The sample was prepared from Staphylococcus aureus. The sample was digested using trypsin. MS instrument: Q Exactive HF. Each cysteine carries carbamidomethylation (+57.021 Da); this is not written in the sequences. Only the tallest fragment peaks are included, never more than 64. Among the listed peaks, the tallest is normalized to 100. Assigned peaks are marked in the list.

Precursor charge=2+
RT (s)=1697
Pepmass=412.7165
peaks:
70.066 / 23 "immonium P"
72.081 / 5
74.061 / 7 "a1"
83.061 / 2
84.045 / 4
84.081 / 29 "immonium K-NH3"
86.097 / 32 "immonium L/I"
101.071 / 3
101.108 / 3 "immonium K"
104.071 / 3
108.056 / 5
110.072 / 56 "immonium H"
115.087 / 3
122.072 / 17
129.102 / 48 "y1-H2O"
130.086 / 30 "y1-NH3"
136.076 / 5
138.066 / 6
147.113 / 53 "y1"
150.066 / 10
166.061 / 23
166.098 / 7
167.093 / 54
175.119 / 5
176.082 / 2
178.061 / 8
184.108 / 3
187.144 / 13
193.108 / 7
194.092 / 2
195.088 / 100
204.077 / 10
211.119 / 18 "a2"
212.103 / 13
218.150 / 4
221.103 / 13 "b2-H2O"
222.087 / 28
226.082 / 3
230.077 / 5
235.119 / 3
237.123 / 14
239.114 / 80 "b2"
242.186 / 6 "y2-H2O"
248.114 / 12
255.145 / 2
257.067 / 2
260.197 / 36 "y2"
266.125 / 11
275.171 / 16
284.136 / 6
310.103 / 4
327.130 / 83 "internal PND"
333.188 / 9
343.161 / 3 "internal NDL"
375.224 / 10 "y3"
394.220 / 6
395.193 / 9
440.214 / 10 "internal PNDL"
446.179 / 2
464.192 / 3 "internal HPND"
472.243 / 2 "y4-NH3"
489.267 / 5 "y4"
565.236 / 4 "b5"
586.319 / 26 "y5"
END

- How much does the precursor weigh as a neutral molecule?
  823.418 Da, calculated as (m/z − 1.00728) × 2.

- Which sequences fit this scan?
  * THPNDLK (confidence 99%)

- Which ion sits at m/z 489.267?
  m/z 489.267 represents y4, namely the last 4 residues (NDLK), charge 1+.

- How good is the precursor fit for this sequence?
  The calculated value is m/z 412.7167, and the resulting error is -0.4 ppm.